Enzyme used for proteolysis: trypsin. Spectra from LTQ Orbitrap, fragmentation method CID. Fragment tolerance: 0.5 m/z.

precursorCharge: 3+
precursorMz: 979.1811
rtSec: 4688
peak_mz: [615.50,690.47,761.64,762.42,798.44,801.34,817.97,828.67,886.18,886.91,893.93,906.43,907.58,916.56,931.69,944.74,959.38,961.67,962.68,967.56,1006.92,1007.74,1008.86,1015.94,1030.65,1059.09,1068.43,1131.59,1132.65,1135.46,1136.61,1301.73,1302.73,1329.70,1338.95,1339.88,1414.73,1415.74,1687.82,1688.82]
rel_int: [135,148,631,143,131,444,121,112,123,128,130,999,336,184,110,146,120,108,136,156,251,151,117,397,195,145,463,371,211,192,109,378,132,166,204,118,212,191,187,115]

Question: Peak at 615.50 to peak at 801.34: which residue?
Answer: Difference 185.84, in line with tryptophan (W) (residue mass 186.08).

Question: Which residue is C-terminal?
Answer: Lysine, K.

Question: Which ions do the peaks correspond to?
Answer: y6 (615.50), y7 (801.34), y8 (916.56), y9 (1030.65), y10 (1131.59), y12 (1301.73), y13 (1414.73), y16 (1687.82), y19++ (1015.94), b6 (690.47), b8 (906.43), b10 (1135.46), b14++ (761.64), b15++ (817.97), b20++ (1068.43), b22+++ (798.44), b25++ (1338.95), b17-H2O++ (893.93), b18-H2O++ (944.74), b20-H2O++ (1059.09), b25-H2O++ (1329.70), b8 isotope (907.58), y10 isotope (1132.65), b10 isotope (1136.61), y12 isotope (1302.73), y13 isotope (1415.74), y16 isotope (1688.82)

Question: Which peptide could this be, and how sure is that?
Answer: RFLGSETDTKIGTDLGLTNDWAANVIK
ID confidence: high

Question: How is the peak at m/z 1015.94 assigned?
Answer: Assignment for m/z 1015.94: y19++, i.e. the last 19 residues (TKIGTDLGLTNDWAANVIK), charge 2+.

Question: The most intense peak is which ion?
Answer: You are looking at b8 at m/z 906.43, which corresponds to the first 8 residues (RFLGSETD), charge 1+.

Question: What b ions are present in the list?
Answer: b6, b8, b10, b14, b15, b20, b22 and b25.